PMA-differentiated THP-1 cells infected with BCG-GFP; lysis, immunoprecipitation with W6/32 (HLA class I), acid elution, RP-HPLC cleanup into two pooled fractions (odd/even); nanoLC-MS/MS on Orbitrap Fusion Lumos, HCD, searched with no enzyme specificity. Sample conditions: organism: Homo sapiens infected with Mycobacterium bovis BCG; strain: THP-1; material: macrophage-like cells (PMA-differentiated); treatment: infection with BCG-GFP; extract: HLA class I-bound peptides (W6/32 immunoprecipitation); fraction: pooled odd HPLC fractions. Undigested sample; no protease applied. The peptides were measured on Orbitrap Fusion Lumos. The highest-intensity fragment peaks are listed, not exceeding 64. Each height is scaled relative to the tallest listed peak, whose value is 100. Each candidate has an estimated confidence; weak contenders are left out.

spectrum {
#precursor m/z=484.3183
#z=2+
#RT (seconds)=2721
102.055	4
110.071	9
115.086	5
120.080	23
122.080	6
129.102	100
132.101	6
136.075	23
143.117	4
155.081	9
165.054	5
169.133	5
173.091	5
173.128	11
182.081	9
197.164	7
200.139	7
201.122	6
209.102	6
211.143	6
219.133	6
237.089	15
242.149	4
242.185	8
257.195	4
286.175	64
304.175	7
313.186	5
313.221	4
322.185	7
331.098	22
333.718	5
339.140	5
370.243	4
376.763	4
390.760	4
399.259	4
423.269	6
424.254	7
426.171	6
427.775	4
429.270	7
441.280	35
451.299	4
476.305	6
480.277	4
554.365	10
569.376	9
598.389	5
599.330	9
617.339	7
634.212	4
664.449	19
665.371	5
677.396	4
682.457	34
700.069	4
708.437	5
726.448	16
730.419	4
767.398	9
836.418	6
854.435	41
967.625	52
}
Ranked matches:
1. KIQAKLPGI (50%)
2. KIQAKIPGL (50%)
Mass alone cannot separate the I and L versions.
Neutral mass: 966.622 Da
Labelled peaks (first sequence): 132.101 [y1]; 242.185 [b2]; 286.175 [y3]; 313.186 [IQA internal]; 313.221 [AKL internal]; 370.243 [b3]; 399.259 [y4]; 423.269 [b4-H2O]; 424.254 [b4-NH3]; 441.280 [b4]; 569.376 [b5]; 598.389 [y6]; 664.449 [b6-H2O]; 682.457 [b6]; 726.448 [y7]; 967.625 [parent]